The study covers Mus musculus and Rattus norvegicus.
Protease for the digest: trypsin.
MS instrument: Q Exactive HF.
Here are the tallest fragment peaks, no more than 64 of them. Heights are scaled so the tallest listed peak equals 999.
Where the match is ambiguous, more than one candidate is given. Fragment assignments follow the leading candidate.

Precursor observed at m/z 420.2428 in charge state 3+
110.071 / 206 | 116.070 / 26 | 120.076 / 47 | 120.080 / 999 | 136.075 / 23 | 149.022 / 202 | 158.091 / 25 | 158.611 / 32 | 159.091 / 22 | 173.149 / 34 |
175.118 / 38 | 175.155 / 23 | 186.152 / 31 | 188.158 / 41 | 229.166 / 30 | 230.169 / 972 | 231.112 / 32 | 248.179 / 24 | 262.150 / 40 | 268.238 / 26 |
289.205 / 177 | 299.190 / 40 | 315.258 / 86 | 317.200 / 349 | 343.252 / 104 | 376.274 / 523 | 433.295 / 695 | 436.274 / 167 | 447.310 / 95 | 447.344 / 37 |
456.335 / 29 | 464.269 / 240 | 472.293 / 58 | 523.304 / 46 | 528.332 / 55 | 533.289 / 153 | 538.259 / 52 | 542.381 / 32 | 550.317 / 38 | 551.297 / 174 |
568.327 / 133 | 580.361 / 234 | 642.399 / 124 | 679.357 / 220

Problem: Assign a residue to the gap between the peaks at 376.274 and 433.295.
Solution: gap=57.021; residue=glycine (G); residue mass=57.021

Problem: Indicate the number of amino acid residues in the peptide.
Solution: Number of residues: 7.

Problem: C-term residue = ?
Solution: Residue: lysine (K).

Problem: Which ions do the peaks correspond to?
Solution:
120.080  immonium F
230.169  intact tag
289.205  a1
317.200  b1
376.274  y1
433.295  y2
436.274  a2
464.269  b2
523.304  a3
533.289  b3-H2O
551.297  b3
580.361  y3
679.357  b4

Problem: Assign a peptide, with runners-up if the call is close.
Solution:
* [TMT6plex]-SFSQFGK[TMT6plex] - 99%